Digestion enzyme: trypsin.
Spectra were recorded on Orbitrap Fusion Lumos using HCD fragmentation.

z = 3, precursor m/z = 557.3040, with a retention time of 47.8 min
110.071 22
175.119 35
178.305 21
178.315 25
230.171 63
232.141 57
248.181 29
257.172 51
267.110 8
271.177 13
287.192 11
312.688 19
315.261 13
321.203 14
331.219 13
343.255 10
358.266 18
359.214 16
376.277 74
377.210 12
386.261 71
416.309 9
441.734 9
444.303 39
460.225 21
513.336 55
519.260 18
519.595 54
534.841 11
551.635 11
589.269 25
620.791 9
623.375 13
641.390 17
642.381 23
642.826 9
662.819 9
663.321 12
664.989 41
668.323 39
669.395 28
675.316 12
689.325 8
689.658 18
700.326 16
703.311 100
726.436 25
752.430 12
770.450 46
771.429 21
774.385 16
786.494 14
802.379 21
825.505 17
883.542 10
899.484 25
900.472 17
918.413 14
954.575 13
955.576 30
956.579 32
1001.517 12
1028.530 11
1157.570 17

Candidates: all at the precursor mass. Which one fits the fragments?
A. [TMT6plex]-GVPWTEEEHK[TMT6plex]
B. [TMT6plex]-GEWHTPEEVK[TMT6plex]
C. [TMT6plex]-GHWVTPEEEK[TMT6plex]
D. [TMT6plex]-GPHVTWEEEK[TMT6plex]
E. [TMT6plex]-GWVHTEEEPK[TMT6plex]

Option A: [TMT6plex]-GVPWTEEEHK[TMT6plex].

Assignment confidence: confident, 99%
Fragment annotation: {"376.277": "y1", "513.336": "y2", "257.172": "y2^2", "642.381": "y3", "771.429": "y4", "900.472": "y5", "1001.517": "y6", "642.826": "y8^2", "287.192": "b1", "386.261": "b2", "669.395": "b4", "770.450": "b5", "899.484": "b6", "1028.530": "b7", "1157.570": "b8", "312.688": "y3-18^2", "377.210": "y4-18^2", "441.734": "y5-18^2", "752.430": "b5-18", "358.266": "a2", "551.635": "parent-17^3", "110.071": "imm(H)", "230.171": "cleaved tag"}